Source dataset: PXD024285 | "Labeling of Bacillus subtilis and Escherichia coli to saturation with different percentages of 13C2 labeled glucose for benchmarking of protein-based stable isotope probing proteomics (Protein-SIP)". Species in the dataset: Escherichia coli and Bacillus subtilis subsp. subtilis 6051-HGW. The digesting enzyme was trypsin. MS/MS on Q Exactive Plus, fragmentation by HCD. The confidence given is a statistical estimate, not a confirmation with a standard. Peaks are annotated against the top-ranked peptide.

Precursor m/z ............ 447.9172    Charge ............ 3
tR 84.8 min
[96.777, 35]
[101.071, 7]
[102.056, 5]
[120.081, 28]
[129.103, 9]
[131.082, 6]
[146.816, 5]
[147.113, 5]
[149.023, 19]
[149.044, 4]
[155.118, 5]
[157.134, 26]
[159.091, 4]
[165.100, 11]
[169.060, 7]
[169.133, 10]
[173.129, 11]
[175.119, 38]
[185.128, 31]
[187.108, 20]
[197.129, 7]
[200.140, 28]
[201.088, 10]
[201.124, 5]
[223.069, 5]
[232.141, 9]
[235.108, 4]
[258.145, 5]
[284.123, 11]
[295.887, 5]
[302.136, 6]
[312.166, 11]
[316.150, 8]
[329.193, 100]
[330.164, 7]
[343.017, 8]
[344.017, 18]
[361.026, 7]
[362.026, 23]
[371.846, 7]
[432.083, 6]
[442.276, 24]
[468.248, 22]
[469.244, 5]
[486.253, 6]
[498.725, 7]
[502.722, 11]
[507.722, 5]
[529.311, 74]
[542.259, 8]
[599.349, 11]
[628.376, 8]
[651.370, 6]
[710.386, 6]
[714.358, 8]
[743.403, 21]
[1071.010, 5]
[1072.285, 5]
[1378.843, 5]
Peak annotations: y3 = 329.19, y5 = 529.31, y1 = 175.12, b2 = 185.13, a2 = 157.13, y4 = 442.28, b5-H2O = 468.25, y7 = 743.40, int(VS) = 187.11, int(SL-CO) = 173.13, y3++ = 165.10, y3-NH3 = 312.17, int(AET-H2O) = 284.12, int(AE) = 201.09, y2 = 232.14, y6 = 628.38, b7 = 714.36, int(TID) = 330.16, b5 = 486.25, int(AET) = 302.14, Imm-E = 102.06, int(SL) = 201.12
Top candidate: LAAETIDVSLPGR (confident)
Calculated mass: 1340.7300 Da | Precursor error: -0.2 ppm | Share of listed intensity explained: 57% | Bonds covered: 9 of 12 | Taxon: Escherichia coli | Stretches of unproven order: L1-A2, A3-T5